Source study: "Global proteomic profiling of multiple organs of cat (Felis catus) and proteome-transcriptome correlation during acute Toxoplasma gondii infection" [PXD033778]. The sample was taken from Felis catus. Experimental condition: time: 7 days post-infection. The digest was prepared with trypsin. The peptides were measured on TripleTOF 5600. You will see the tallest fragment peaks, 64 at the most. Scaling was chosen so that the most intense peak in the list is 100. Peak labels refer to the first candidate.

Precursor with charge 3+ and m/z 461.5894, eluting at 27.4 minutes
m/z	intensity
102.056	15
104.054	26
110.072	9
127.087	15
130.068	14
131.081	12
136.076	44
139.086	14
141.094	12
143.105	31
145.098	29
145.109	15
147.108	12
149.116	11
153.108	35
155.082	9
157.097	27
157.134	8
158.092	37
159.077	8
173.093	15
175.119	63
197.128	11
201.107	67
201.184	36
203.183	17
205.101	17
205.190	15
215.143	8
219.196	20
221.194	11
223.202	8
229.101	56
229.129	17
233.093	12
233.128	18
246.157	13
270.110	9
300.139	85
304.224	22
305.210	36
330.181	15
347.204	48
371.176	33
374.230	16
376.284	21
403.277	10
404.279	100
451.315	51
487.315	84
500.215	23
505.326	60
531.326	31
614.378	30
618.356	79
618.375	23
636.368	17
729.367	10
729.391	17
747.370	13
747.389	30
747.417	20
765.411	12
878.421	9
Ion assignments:
y(1)	175.119
y(2)	246.157
y(3)	347.204
y(5)	531.326
y(6)	618.356
y(7)	747.389
b(1)	404.279
b(2)	505.326
b(3)	636.368
b(4)	765.411
y(1)-NH3	158.092
y(2)-NH3	229.129
y(3)-NH3	330.181
y(7)-H2O	729.391
b(2)-H2O	487.315
a(1)	376.284
immonium E	102.056
immonium M	104.054
cleaved tag	305.210
Leading candidate: [iTRAQ8plex]-VTMESALTAR
Estimated probability: 99%
Modified residues: an iTRAQ 8-plex tag on the N-terminus
Precursor mass error: -5.7 ppm
Cleavages seen: 8 of 9
Order not fixed by the main ion series: A6-L7